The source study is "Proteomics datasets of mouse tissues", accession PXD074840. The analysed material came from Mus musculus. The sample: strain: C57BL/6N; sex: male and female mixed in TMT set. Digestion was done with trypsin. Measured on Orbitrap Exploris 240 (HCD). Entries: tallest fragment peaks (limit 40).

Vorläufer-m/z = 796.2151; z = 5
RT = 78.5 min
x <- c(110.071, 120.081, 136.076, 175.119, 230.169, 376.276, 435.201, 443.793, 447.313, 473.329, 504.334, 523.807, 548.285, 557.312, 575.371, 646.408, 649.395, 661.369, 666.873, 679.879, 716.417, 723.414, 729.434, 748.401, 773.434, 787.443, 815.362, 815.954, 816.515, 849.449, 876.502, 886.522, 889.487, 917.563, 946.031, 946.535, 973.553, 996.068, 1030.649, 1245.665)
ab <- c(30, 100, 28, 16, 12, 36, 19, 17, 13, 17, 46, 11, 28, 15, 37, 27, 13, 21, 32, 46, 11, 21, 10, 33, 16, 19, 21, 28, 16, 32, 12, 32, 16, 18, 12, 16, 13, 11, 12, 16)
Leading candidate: (tmt)-K(tmt)LADQC(cam)TGLQGFLVFHSFGGGTGSGFTSLLMER (prob. 0.90)
Modifications: a TMT 6/10/11-plex tag on the N-terminus, a TMT 6/10/11-plex tag on K1 and carbamidomethylation on C6 | Formula: C172[13C]8H280N44[15N]2O51S2 | Calculated mass: 3976.0381 Da | Mass error: +0.3 ppm | Matched intensity: 50% | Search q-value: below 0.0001 | Neutral mass: 3976.039 Da
Interpreted peaks: y1 = 175.119 | y3 = 435.201 | y4 = 548.285 | y5 = 661.369 | y6 = 748.401 | y7 = 849.449 | b4^2 = 443.793 | b8^2 = 666.873 | b9^2 = 723.414 | b10^2 = 787.443 | b11^2 = 815.954 | b12^2 = 889.487 | b13^2 = 946.031 | b18-18^2 = 1245.665 | Imm-H = 110.071 | Imm-F = 120.081 | intact tag = 230.169 | b13^2 iso1 = 946.535
Apparently also in the isolation window: (tmt)-EPLFGISTGNIITGLAAGAK(tmt) [z=3] - y1 = 376.276 | y2 = 447.313 | y3 = 504.334 | y4 = 575.371 | y5 = 646.408 | b4 = 716.417 | b5 = 773.434 | y7 = 816.515 | b6 = 886.522 | y8 = 917.563 | b7 = 973.553 | y9 = 1030.649